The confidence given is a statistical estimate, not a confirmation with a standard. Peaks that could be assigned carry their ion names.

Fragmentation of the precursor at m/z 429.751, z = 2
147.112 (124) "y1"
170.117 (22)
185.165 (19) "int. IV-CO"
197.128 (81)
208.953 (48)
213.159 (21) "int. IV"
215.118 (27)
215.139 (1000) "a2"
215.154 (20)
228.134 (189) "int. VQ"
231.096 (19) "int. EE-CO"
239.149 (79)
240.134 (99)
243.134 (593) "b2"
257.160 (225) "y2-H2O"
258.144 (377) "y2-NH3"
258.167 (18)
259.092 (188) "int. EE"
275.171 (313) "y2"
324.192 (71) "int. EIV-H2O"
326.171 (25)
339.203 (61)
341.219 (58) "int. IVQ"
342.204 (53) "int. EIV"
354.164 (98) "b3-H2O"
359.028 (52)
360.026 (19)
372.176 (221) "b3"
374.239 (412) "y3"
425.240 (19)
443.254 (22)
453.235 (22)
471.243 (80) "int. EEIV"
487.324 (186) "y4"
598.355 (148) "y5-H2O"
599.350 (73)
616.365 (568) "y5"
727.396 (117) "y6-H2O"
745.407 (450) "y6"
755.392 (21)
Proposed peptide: LEEIVQK
Confidence: 99%
Formula: C38H67N9O13
Calculated monoisotopic mass: 857.4858 Da
Share of listed intensity explained: 89%
Backbone bonds with an ion: 6 of 6
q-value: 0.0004
Measured neutral mass: 857.487 Da

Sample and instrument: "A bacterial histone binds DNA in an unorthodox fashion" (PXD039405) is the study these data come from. The sample: organism: Bdellovibrio bacteriovorus; material: cells; extract: whole cell extract; method: Q Exactive, HCD, 120 min gradient. The peptides come from proteins digested with trypsin. Precursor fragmentation: HCD.